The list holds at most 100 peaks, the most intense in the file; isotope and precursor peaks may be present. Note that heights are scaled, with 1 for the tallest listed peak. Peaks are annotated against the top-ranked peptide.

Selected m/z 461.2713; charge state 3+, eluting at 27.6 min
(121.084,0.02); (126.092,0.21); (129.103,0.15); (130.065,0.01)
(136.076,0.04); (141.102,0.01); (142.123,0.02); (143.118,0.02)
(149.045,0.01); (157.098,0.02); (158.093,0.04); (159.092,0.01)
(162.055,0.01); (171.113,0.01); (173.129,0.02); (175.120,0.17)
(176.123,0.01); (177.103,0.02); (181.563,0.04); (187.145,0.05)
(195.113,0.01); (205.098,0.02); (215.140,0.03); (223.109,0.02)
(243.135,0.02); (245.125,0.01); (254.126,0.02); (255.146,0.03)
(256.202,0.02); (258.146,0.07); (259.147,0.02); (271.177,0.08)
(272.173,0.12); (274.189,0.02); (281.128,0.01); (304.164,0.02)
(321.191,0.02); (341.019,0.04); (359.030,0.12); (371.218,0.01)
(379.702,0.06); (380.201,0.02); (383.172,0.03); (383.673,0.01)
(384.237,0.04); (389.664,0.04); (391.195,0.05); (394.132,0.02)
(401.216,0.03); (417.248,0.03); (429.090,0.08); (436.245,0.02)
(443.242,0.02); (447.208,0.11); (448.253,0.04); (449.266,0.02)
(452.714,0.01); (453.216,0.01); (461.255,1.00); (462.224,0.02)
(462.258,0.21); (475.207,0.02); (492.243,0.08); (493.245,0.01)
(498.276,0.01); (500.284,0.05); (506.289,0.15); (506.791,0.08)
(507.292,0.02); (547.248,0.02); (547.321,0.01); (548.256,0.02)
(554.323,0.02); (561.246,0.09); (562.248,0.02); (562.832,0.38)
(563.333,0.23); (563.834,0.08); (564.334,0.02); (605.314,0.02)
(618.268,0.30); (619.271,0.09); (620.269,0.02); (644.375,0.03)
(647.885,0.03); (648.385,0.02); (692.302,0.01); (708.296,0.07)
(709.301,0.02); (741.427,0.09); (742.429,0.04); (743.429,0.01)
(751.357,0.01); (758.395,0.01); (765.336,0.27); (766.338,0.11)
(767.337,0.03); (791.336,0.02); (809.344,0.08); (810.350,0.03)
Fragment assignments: 126.092 -> K(ac)-NH3 immonium, 143.118 -> K(ac) immonium, 158.093 -> y1-NH3, 175.120 -> y1, 176.123 -> y1 iso1, 245.125 -> y2-NH3, 258.146 -> b2, 259.147 -> b2 iso1, 321.191 -> b5++, 371.218 -> y7++, 384.237 -> int(INR), 448.253 -> y4, 449.266 -> y8++, 506.289 -> y9++, 506.791 -> y9++ iso1, 507.292 -> y9++ iso2, 547.321 -> y5, 554.323 -> y10-NH3++, 562.832 -> y10++, 563.333 -> y10++ iso1, 563.834 -> y10++ iso2, 564.334 -> y10++ iso3, 644.375 -> y6, 647.885 -> y11++, 648.385 -> y11++ iso1, 741.427 -> y7, 742.429 -> y7 iso1, 743.429 -> y7 iso2
Likeliest peptide: SK(ac)INRPPVSVSR, secure
Modified residues: acetylation on K2
Molecular formula: C59H104N20O18
Calculated monoisotopic mass: 1380.7837 Da
Error: +6.0 ppm
Intensity explained: 31%
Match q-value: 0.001
From protein: Large ribosomal subunit protein eL18B (RPL18B, P0CX50)
Position in protein: 55-66
Protein's organism: Saccharomyces cerevisiae
Observed mass: 1380.792 Da
Specificity: one end was not made by the enzyme

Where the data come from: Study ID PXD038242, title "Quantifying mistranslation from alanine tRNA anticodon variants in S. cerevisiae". Organism of origin: Saccharomyces cerevisiae. Sample details: material: cells; medium: medium lacking leucine and uracil. Digest: trypsin. The instrument was Orbitrap Eclipse, and the fragmentation method was HCD.